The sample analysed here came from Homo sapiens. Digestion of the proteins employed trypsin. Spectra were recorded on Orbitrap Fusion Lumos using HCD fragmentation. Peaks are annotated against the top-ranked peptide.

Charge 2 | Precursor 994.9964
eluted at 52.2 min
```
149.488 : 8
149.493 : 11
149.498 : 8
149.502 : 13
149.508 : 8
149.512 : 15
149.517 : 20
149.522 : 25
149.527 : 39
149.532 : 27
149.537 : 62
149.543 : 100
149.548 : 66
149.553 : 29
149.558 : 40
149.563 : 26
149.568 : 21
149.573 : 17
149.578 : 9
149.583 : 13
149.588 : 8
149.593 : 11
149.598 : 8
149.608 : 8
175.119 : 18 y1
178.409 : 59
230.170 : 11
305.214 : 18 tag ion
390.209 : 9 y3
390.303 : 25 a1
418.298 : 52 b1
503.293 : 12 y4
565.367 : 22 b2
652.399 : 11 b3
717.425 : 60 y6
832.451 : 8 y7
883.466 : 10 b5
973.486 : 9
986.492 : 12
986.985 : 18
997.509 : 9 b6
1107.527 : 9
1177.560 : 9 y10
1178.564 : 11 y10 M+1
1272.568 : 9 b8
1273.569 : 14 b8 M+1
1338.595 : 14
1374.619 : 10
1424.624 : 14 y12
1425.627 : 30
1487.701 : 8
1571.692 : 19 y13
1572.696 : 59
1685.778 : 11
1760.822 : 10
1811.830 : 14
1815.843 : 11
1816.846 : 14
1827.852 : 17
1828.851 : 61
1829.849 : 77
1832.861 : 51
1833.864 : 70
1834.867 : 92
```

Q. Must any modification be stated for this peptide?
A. Yes, it carries a TMTpro tag on the N-terminus, carbamidomethylation on C4 and carbamidomethylation on C7.

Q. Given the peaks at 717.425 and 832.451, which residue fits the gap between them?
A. The residue matching the gap of 115.026 is aspartate (D), residue mass 115.027.

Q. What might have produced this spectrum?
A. (+304.21)-LFSC(+57.02)ANC(+57.02)DTILTNR, probability 99%

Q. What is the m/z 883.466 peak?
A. The peak at m/z 883.466 is assigned to b5, which represents the first 5 residues (LFSCA), charge 1+.

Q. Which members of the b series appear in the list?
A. b1, b2, b3, b5, b6 and b8.

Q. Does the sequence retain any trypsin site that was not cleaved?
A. There are none.